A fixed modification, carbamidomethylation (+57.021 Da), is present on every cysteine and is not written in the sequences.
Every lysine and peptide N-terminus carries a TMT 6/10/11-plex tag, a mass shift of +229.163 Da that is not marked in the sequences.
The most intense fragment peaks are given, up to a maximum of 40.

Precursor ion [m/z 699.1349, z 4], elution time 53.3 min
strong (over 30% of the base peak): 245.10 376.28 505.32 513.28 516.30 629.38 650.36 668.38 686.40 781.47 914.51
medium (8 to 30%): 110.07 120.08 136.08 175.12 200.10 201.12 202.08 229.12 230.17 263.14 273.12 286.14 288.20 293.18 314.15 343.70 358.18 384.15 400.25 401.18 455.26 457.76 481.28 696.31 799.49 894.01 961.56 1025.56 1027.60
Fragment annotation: Y immonium = 136.08, internal-AQ = 200.10, internal-IS = 201.12, internal-SN = 202.08, internal-LD = 229.12, intact tag = 230.17, internal-PM(ox) = 245.10, internal-SNA = 273.12, internal-GLD = 286.14, internal-NAQ = 314.15, internal-PM(ox)L = 358.18, y1 = 376.28, internal-SNAQ = 401.18, y6-64^2 = 481.28, y2 = 505.32, y6^2 = 513.28, b3 = 516.30, b4 = 629.38, y3 = 668.38, b5 = 686.40, y4 = 781.47, b6 = 799.49, b7 = 914.51, y6-64 = 961.56, y6 = 1025.56, b8 = 1027.60
ID: ASQLGLDISNAQIIDPM(ox)LYEK
Confidence in the match: very strong, 99%
Monoisotopic mass: 2792.5036 Da; Error: +2.5 ppm; Share of listed intensity explained: 78%; Bonds covered: 11 of 20; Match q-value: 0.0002; Stretches of unproven order: A1-Q3, S9-D15, P16-M17

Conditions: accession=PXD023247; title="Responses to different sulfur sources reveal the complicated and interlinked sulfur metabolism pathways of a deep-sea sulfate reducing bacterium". Species sampled: Oceanidesulfovibrio marinus. Sample details: run type: fraction series; strain: CS1; material: cells. The proteins had been digested by trypsin. Run on Q Exactive Plus, fragmented with HCD.